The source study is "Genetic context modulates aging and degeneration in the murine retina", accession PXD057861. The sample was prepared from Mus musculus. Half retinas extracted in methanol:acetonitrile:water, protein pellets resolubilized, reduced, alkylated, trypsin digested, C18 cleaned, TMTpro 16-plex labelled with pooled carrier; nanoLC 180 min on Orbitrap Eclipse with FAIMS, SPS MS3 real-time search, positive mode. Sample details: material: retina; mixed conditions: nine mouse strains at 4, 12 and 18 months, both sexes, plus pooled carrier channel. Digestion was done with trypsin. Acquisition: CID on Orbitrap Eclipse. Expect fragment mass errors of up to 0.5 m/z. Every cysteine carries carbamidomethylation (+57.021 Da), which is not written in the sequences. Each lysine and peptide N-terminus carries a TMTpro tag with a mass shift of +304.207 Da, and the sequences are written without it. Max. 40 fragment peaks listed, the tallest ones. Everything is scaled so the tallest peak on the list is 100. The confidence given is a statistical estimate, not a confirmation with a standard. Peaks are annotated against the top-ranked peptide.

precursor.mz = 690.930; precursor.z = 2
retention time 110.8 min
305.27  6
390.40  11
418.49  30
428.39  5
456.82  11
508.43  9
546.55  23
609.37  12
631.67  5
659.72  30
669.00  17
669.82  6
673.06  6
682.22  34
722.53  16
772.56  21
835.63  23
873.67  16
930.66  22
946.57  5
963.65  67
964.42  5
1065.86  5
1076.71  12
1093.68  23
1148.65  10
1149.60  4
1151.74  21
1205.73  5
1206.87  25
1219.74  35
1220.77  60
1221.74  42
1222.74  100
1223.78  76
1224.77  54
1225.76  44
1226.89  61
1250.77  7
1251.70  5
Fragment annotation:
y(4): 508.43
y(5): 609.37
y(5)(2+): 305.27
y(6): 722.53
y(7): 835.63
y(8): 963.65
b(2): 546.55
b(3): 659.72
b(4): 772.56
b(5): 873.67
b(6): 930.66
b(7): 1093.68
b(8): 1206.87
y(8)-17: 946.57
b(7)-17: 1076.71
a(1): 390.40
a(3): 631.67
a(7): 1065.86
b(1) or y(7)(2+): 418.49
precursor-18(2+): 682.22
Peptide: LQILTGYLR (prob. 99%)
Formula: C58[13C]7H110N14[15N]2O16
Calculated mass: 1379.8461 Da
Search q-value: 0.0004
Source protein: G patch domain-containing protein 11 (Gpatch11, Q3UFS4)
Measured neutral mass: 1379.845 Da
Residues the ladder does not order: none